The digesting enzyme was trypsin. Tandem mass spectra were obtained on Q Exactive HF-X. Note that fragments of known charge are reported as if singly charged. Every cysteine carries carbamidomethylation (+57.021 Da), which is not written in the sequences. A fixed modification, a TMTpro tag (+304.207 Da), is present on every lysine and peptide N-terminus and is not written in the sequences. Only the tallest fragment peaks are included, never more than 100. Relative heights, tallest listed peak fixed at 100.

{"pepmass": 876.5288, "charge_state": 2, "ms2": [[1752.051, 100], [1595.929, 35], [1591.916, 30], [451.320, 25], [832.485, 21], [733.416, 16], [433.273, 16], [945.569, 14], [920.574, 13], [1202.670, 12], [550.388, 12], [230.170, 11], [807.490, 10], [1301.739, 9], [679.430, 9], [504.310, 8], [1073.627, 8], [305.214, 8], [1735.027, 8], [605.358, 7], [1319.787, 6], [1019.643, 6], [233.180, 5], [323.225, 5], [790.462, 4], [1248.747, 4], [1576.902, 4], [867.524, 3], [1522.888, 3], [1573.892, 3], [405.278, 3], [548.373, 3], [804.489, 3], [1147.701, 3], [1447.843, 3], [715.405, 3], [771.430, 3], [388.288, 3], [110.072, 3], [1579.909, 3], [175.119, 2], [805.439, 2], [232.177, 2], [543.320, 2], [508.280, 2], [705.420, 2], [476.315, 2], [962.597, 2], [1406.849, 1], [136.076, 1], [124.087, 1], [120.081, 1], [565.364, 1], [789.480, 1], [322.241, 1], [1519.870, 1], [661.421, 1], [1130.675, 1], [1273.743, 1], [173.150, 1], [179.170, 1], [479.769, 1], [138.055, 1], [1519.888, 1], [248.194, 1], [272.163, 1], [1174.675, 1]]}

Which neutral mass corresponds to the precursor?
1751.043 Da, where the mass equals 2 times (m/z − 1.00728).

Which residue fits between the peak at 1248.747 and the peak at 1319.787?
The step is 71.040; alanine (A) has residue mass 71.037 and matches it.

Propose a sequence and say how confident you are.
QATQVLQEVK
Match confidence: confident
Other candidates: none in contention

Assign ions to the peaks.
cleaved tag = 305.214 | a1+ = 405.278 | b1+ = 433.273 | y1+ = 451.320 | a2+ = 476.315 | b2+ = 504.310 | y2+ = 550.388 | b3+ = 605.358 | y3-H2O+ = 661.421 | y3+ = 679.430 | a4+ = 705.420 | b4-H2O+ = 715.405 | b4+ = 733.416 | y4-H2O+ = 789.480 | y4-NH3+ = 790.462 | a5+ = 804.489 | y4+ = 807.490 | b5+ = 832.485 | precursor-H2O++ = 867.524 | y5+ = 920.574 | b6+ = 945.569 | y6+ = 1019.643 | b7+ = 1073.627 | y7-NH3+ = 1130.675 | y7+ = 1147.701 | a8+ = 1174.675 | b8+ = 1202.670 | y8+ = 1248.747 | a9+ = 1273.743 | b9+ = 1301.739 | y9+ = 1319.787 | precursor+ = 1752.051

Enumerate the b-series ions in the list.
b1, b2, b3, b4, b5, b6, b7, b8 and b9.

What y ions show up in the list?
y1, y2, y3, y4, y5, y6, y7, y8 and y9.